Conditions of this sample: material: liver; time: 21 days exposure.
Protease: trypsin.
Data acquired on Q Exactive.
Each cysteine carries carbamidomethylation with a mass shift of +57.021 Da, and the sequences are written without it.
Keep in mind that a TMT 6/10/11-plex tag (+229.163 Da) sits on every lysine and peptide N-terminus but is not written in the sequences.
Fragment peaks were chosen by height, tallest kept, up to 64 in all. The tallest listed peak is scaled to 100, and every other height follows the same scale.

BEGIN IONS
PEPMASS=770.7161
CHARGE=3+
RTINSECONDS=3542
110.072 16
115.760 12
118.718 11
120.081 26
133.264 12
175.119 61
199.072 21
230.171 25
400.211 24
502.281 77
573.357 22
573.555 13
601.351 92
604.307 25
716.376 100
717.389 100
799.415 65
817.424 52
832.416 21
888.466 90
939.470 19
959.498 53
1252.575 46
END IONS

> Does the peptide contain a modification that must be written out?
Modifications to report: none.

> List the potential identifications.
GTGGVDTAAVGDTFDISNLDR, probability 0.99

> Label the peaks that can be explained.
175.12: y1, 604.31: y5, 717.39: y6, 832.42: y7, 1252.58: y11, 502.28: b4, 601.35: b5, 716.38: b6, 817.42: b7, 888.47: b8, 959.50: b9, 799.42: b7-H2O, 573.36: a5, 120.08: imm. F, 230.17: whole tag

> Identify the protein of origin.
Creatine kinase S-type, mitochondrial (ckmt2a, A0A2R9YJH5), residues 354 to 374; number of other genes with the same peptide: 1.

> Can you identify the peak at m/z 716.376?
m/z 716.376 is labelled b6, which refers to the first 6 residues (GTGGVD), charge 1+.

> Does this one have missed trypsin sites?
None present.

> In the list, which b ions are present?
b4, b5, b6, b7, b8 and b9.